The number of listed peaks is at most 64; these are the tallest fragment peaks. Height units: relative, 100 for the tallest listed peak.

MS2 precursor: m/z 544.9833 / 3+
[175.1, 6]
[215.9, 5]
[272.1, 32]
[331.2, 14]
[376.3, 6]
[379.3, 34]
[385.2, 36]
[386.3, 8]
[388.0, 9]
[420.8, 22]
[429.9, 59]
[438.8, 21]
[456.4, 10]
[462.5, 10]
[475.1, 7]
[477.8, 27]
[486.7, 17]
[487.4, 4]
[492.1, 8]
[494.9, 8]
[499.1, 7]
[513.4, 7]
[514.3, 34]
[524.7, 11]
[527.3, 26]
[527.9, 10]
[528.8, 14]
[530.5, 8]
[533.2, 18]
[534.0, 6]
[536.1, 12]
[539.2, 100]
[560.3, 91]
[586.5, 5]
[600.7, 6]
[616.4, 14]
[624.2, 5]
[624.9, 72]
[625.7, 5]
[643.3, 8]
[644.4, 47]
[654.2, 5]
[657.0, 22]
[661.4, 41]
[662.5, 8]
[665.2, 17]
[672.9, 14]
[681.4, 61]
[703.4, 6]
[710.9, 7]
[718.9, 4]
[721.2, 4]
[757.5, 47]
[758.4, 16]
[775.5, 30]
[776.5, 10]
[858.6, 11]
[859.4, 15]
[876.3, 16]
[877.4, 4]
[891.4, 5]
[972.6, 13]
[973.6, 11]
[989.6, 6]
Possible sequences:
1) [TMT6plex]-VAIMITNFELPR (very high, 99%)
Elemental formula: C72[13C]4H126N17[15N]O19S
Explained intensity: 74%
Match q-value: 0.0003
Protein: Anoctamin-6 (ANO6, Q4KMQ2)
Residues: 530-541
Taxon: Homo sapiens
Order taken from the database: V1-I3
Marked peaks:
[175.1, 6] = y1
[215.9, 5] = unassigned
[272.1, 32] = y2
[331.2, 14] = y5²⁺
[376.3, 6] = unassigned
[379.3, 34] = b5²⁺ or y6-H2O²⁺
[385.2, 36] = y3
[386.3, 8] = y3 13C
[388.0, 9] = y6²⁺
[420.8, 22] = b6-H2O²⁺
[429.9, 59] = b6²⁺
[438.8, 21] = y7²⁺
[456.4, 10] = unassigned
[462.5, 10] = unassigned
[475.1, 7] = unassigned
[477.8, 27] = b7-H2O²⁺
[486.7, 17] = unassigned
[487.4, 4] = unassigned
[492.1, 8] = unassigned
[494.9, 8] = unassigned
[499.1, 7] = unassigned
[513.4, 7] = b3
[514.3, 34] = y4
[524.7, 11] = unassigned
[527.3, 26] = unassigned
[527.9, 10] = unassigned
[528.8, 14] = unassigned
[530.5, 8] = unassigned
[533.2, 18] = unassigned
[534.0, 6] = unassigned
[536.1, 12] = unassigned
[539.2, 100] = p-H2O³⁺
[560.3, 91] = b8²⁺
[586.5, 5] = unassigned
[600.7, 6] = unassigned
[616.4, 14] = unassigned
[624.2, 5] = unassigned
[624.9, 72] = b9²⁺
[625.7, 5] = unassigned
[643.3, 8] = y5-H2O
[644.4, 47] = b4
[654.2, 5] = unassigned
[657.0, 22] = unassigned
[661.4, 41] = y5
[662.5, 8] = y5 13C
[665.2, 17] = unassigned
[672.9, 14] = unassigned
[681.4, 61] = b10²⁺
[703.4, 6] = unassigned
[710.9, 7] = unassigned
[718.9, 4] = unassigned
[721.2, 4] = unassigned
[757.5, 47] = b5
[758.4, 16] = b5 13C
[775.5, 30] = y6
[776.5, 10] = y6 13C
[858.6, 11] = b6
[859.4, 15] = y7-NH3
[876.3, 16] = y7
[877.4, 4] = y7 13C
[891.4, 5] = unassigned
[972.6, 13] = b7
[973.6, 11] = unassigned
[989.6, 6] = y8

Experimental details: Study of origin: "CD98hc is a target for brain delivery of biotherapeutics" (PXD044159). Species: Homo sapiens. The enzyme used for digestion was trypsin. Note that the data were acquired on Orbitrap Fusion with CID fragmentation. Low-resolution MS/MS; allow 0.5 m/z on fragment masses.